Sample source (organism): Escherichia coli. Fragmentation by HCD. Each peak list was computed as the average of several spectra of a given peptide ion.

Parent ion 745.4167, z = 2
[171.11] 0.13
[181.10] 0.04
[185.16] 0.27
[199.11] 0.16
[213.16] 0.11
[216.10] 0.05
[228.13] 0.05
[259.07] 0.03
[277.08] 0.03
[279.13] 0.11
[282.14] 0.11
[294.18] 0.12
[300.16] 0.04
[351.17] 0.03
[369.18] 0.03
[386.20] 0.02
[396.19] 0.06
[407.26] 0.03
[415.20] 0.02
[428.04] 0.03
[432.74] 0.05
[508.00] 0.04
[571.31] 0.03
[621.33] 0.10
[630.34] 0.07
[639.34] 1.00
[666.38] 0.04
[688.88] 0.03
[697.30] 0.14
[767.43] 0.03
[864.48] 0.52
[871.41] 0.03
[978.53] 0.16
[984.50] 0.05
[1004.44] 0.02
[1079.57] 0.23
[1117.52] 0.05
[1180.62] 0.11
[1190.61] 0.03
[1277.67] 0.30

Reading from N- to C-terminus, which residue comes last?
K, that is, lysine.

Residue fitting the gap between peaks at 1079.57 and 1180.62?
The gap is 101.05, which matches threonine (T), residue mass 101.05.

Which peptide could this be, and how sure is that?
{"IVPTTNPTSTAIFK": "confident, 99%"}

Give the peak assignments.
171.11 (internal PT-CO), 181.10 (internal PT-H2O), 185.16 (a2), 199.11 (internal PT), 213.16 (b2), 216.10 (internal TN), 282.14 (internal PTT-H2O), 294.18 (y2), 300.16 (internal PTT), 407.26 (y3), 432.74 (y8++), 571.31 (internal PTSTAI), 630.34 (y12-H2O++), 639.34 (y12++), 666.38 (y6), 688.88 (y13++), 767.43 (y7), 864.48 (y8), 978.53 (y9), 1079.57 (y10), 1180.62 (y11), 1277.67 (y12)

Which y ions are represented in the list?
y2, y3, y6, y7, y8, y9, y10, y11, y12 and y13.

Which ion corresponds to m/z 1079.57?
Ion y10 is the peak at m/z 1079.57: the last 10 residues (TNPTSTAIFK), charge 1+.

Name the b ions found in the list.
b2.

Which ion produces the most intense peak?
m/z 639.34, ion y12++, the last 12 residues (PTTNPTSTAIFK), charge 2+.